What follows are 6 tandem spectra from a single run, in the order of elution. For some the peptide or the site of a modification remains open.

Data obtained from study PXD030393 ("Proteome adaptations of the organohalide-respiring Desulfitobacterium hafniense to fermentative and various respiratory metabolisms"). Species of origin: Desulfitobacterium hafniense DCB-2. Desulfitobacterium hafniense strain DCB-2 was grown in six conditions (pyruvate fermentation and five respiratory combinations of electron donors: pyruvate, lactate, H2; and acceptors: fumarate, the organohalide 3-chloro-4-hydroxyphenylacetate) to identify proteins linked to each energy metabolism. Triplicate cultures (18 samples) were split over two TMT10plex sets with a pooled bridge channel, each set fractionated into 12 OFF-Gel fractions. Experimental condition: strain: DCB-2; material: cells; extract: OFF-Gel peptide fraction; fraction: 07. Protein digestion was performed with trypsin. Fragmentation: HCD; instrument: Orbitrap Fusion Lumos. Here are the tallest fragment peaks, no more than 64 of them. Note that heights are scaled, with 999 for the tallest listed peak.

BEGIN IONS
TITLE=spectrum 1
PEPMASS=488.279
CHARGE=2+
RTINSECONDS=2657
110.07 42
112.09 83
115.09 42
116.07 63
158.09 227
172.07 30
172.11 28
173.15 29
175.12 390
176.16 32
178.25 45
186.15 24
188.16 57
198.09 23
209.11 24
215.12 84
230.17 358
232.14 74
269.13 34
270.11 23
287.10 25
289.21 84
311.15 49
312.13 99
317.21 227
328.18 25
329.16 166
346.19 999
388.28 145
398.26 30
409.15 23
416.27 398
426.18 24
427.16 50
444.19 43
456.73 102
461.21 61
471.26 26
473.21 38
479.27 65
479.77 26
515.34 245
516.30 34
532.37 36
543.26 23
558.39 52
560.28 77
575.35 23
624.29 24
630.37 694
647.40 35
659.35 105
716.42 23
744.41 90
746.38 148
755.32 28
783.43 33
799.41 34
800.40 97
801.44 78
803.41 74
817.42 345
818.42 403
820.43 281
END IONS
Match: (tmt)-SVVDNGR, secure
Organism: Desulfitobacterium hafniense
Peak assignments:
* 112.09 = immonium R-NH3
* 158.09 = y1-NH3
* 172.07 = int(NG)
* 175.12 = y1
* 215.12 = y2-NH3
* 230.17 = cleaved tag
* 232.14 = y2
* 287.10 = int(DNG)
* 289.21 = a1
* 317.21 = b1
* 328.18 = y3-H2O
* 329.16 = y3-NH3
* 346.19 = y3
* 388.28 = a2
* 398.26 = b2-H2O
* 416.27 = b2
* 444.19 = y4-NH3
* 461.21 = y4
* 479.27 = precursor-H2O²⁺
* 479.77 = precursor-NH3²⁺
* 515.34 = b3
* 543.26 = y5-NH3
* 560.28 = y5
* 630.37 = b4
* 659.35 = y6
* 716.42 = a5
* 744.41 = b5
* 783.43 = b6-H2O
* 801.44 = b6

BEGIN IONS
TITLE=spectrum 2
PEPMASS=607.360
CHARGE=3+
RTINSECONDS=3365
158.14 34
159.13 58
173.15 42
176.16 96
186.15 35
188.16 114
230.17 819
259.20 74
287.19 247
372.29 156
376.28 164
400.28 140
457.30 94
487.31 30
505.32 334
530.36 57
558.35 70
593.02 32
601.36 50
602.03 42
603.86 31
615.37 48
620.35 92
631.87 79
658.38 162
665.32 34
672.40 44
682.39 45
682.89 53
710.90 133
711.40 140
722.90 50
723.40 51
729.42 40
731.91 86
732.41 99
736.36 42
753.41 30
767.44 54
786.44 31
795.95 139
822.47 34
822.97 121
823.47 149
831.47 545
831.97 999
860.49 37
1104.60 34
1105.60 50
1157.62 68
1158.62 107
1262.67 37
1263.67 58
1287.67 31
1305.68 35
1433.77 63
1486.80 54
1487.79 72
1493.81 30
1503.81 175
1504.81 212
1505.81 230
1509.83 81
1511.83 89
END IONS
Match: (tmt)-GLGTGGGGGK(tmt)DEK(tmt), secure
Organism: Desulfitobacterium hafniense
Peak assignments:
* 230.17 = cleaved tag
* 259.20 = a1
* 287.19 = b1
* 372.29 = a2
* 376.28 = y1
* 400.28 = b2
* 457.30 = b3
* 487.31 = y2-H2O
* 505.32 = y2
* 530.36 = a4
* 558.35 = b4
* 601.36 = precursor-H2O³⁺
* 615.37 = b5
* 620.35 = y3
* 631.87 = y9²⁺
* 658.38 = b11²⁺
* 672.40 = b6
* 682.39 = y10²⁺
* 682.89 = y10²⁺ iso1
* 710.90 = y11²⁺
* 711.40 = b7-H2O
* 722.90 = b12²⁺
* 723.40 = b12²⁺ iso1
* 729.42 = b7
* 767.44 = y12²⁺
* 786.44 = b8

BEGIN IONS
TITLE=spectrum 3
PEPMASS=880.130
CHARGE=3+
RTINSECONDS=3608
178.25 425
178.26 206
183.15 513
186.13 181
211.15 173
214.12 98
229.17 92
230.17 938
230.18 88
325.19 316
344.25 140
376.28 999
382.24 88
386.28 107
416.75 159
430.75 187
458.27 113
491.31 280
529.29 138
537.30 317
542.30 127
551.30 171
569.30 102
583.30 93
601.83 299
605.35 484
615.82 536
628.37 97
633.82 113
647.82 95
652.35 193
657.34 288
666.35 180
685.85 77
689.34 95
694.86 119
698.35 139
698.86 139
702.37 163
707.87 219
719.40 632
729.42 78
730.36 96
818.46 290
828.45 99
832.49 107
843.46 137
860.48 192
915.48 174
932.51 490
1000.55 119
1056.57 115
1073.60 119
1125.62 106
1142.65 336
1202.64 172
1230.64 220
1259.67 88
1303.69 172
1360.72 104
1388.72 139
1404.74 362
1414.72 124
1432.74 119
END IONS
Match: (tmt)-RTGTTNM(ox)GTETTPINVNNDK(tmt), secure
Organism: Desulfitobacterium hafniense
Peak assignments:
* 230.17 = cleaved tag
* 325.19 = int(PIN)
* 376.28 = y1
* 386.28 = b1
* 430.75 = b6²⁺
* 491.31 = y2
* 583.30 = b9²⁺
* 605.35 = y3
* 628.37 = b4-NH3
* 647.82 = b10²⁺
* 652.35 = int(PINVNN)
* 689.34 = b11-H2O²⁺
* 698.35 = b11²⁺
* 702.37 = y4-NH3
* 719.40 = y4
* 729.42 = b5-NH3
* 818.46 = y5
* 832.49 = a6
* 843.46 = b6-NH3
* 860.48 = b6
* 915.48 = y6-NH3
* 932.51 = y6
* 1000.55 = b8-CH4SO
* 1125.62 = y8-NH3
* 1142.65 = y8
* 1230.64 = b10-CH4SO
* 1432.74 = b12-CH4SO

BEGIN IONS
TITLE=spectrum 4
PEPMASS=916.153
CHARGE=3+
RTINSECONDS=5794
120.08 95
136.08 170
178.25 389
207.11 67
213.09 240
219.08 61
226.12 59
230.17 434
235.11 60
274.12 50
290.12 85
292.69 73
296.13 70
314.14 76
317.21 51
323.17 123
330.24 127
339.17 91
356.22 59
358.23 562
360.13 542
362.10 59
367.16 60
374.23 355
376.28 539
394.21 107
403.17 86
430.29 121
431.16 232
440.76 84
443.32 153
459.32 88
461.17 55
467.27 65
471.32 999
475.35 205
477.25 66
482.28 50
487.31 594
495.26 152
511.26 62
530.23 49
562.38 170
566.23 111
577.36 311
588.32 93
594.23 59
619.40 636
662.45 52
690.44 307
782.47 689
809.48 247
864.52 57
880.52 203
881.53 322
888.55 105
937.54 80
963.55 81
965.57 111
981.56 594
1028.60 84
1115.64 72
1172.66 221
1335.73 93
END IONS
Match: (tmt)-QIP(ox)PQATPDM(ox)AYGSFVYGSVK(tmt), uncertain / (tmt)-QIPP(ox)QATPDM(ox)AYGSFVYGSVK(tmt), outside chance / (tmt)-QIP(ox)PQATP(ox)DMAYGSFVYGSVK(tmt), outside chance
Peak assignments for the first candidate:
* 120.08 = immonium F
* 136.08 = immonium Y
* 207.11 = int(AY-CO)
* 213.09 = int(PD)
* 219.08 = int(M(ox)A)
* 226.12 = int(PQ)
* 230.17 = cleaved tag
* 235.11 = int(AY)
* 296.13 = int(TPD-H2O)
* 314.14 = int(TPD)
* 330.24 = a1
* 339.17 = int(P(ox)PQ)
* 358.23 = b1
* 360.13 = int(PDM(ox))
* 376.28 = y1
* 431.16 = int(PDM(ox)A)
* 443.32 = a2
* 461.17 = int(TPDM(ox))
* 471.32 = b2
* 475.35 = y2
* 495.26 = int(PQATP)
* 511.26 = int(P(ox)PQAT)
* 562.38 = y3
* 594.23 = int(PDM(ox)AY)
* 619.40 = y4
* 782.47 = y5
* 809.48 = b5
* 880.52 = b6
* 881.53 = y6
* 963.55 = b7-H2O
* 981.56 = b7
* 1028.60 = y7
* 1115.64 = y8
* 1172.66 = y9
* 1335.73 = y10

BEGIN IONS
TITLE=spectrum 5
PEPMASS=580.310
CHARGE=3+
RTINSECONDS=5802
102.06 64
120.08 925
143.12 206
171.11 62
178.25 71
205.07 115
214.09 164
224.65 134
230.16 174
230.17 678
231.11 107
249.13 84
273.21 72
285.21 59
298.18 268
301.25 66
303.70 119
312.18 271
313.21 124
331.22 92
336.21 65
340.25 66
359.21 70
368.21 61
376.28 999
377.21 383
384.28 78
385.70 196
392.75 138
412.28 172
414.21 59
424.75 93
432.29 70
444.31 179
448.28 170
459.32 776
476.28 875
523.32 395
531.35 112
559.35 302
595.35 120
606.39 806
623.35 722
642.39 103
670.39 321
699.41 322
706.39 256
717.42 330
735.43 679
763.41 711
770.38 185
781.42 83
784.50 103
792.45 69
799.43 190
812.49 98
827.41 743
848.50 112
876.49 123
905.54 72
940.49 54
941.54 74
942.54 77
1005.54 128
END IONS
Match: (tmt)-M(diox)VFMGLEFM(ox)K(tmt), uncertain / (tmt)-MVFM(diox)GLEFM(ox)K(tmt), outside chance
Organism: Desulfitobacterium hafniense
Peak assignments for the first candidate:
* 102.06 = immonium E
* 120.08 = immonium F
* 230.17 = cleaved tag
* 376.28 = y1
* 459.32 = y2-CH4SO
* 523.32 = y2
* 606.39 = y3-CH4SO
* 670.39 = y3
* 735.43 = y4-CH4SO
* 770.38 = b4
* 781.42 = y4-H2O
* 799.43 = y4
* 827.41 = b5
* 905.54 = y6-CH4SO
* 940.49 = b6

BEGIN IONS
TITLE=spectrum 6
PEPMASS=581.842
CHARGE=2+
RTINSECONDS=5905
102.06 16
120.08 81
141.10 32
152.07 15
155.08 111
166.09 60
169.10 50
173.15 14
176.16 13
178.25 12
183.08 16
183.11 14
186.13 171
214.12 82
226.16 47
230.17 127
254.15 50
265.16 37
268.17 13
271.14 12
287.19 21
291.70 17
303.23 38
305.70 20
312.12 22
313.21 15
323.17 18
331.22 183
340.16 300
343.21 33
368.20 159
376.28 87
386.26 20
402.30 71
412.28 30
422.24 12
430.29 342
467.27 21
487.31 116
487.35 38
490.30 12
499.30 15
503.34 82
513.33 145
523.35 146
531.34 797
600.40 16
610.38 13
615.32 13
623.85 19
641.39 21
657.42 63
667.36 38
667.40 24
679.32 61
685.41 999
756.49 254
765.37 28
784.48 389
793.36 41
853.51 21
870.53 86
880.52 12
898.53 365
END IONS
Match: (tmt)-TVTPGVNVF, secure
Organism: Desulfitobacterium hafniense
Peak assignments:
* 120.08 = immonium F
* 155.08 = int(PG)
* 166.09 = y1
* 186.13 = int(VN-CO)
* 214.12 = int(VN)
* 230.17 = cleaved tag
* 254.15 = int(PGV)
* 265.16 = y2
* 271.14 = int(GVN)
* 303.23 = a1
* 331.22 = b1
* 368.20 = int(PGVN)
* 402.30 = a2
* 412.28 = b2-H2O
* 430.29 = b2
* 467.27 = int(PGVNV)
* 503.34 = a3
* 513.33 = b3-H2O
* 531.34 = b3
* 610.38 = b4-H2O
* 615.32 = y6-NH3
* 657.42 = a5
* 667.40 = b5-H2O
* 685.41 = b5
* 756.49 = a6
* 784.48 = b6
* 870.53 = a7
* 880.52 = b7-H2O
* 898.53 = b7